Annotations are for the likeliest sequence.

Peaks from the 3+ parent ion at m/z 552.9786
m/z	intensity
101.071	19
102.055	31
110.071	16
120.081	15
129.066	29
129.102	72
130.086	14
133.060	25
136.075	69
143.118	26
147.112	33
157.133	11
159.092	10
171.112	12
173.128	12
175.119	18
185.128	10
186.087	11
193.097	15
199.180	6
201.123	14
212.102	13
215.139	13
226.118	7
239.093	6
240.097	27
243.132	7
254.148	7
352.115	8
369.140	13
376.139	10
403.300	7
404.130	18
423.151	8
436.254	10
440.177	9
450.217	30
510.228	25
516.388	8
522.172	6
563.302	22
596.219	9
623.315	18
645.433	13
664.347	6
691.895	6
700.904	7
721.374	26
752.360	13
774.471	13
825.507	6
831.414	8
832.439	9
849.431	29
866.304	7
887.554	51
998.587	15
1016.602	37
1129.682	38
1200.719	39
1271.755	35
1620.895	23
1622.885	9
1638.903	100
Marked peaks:
y1	147.11
y3	403.30
y4	516.39
y5	645.43
y6	774.47
y7	887.55
y8	1016.60
y9	1129.68
y10	1200.72
y11	1271.76
y12++	700.90
y1-H2O	129.10
y1-NH3	130.09
y8-H2O	998.59
y12-H2O++	691.90
b2-NH3	240.10
b3-NH3	369.14
b4-NH3	440.18
b5-H2O	510.23
b6-H2O	623.32
b7-H2O	752.36
a1	101.07
E immonium	102.06
Match: QQEAALELEELKKK
P(correct): 99%
Modifications: none
Elemental formula: C72H125N19O25
Calculated monoisotopic mass: 1655.9094 Da
Intensity explained: 44%
Bond coverage: 11 of 13
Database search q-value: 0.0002
Source protein: Caldesmon (CALD1, Q05682)
Residues: 558-571
Species: Homo sapiens
Measured neutral mass: 1655.914 Da

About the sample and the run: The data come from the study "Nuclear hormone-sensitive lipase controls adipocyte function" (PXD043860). organism=Homo sapiens. The peptides come from proteins digested with trypsin. What were the spectra measured on? Q Exactive. Fragments with a clear isotope pattern were recalculated as singly charged ions.